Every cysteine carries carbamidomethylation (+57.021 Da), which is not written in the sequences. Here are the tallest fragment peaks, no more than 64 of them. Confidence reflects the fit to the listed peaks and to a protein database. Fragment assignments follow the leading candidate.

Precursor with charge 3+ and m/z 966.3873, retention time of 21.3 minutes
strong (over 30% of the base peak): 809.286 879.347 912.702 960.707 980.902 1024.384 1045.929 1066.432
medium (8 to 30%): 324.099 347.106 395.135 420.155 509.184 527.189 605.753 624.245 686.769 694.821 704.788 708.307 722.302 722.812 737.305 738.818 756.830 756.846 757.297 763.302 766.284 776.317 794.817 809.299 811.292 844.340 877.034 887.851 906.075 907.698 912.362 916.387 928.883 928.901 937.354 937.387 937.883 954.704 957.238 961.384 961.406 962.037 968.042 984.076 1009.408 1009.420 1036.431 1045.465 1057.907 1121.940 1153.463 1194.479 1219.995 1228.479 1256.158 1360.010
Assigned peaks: 324.099 -> b2 | 395.135 -> b3 | 420.155 -> internal GCTT | 605.753 -> y11++ | 686.769 -> b11++ | 704.788 -> y13-H2O++ | 763.302 -> y14++ | 766.284 -> b6 | 809.286 -> y6 | 844.340 -> b14++ | 879.347 -> b15-NH3++ | 887.851 -> b15++ | 928.883 -> b16-NH3++ | 937.354 -> y8 | 937.387 -> b16++ | 937.883 -> b16++ isotope | 960.707 -> p-NH3+++ | 980.902 -> b17++ | 1009.408 -> b18++ | 1024.384 -> y9 | 1036.431 -> b19-NH3++ | 1057.907 -> y19-NH3++ | 1066.432 -> y19++ | 1121.940 -> y20-NH3++ | 1153.463 -> b21++ | 1194.479 -> y21++
Interpretation: YCADQQPENHEVDTSVSGAGCTTY[Phospho]K
How sure: very high, 98%
Mods: phosphorylation on Y24; Molecular formula: C115H174N33O49PS2; Precursor error: +2.9 ppm; Bond coverage: 12 of 24; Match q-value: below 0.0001; Order not fixed by the main ion series: Y1-C2, P7-E11, V12-T14, G20-C21, T22-K25

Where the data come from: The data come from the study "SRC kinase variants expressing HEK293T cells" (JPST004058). Organism of origin: Homo sapiens. Enzymatic digestion was performed using trypsin.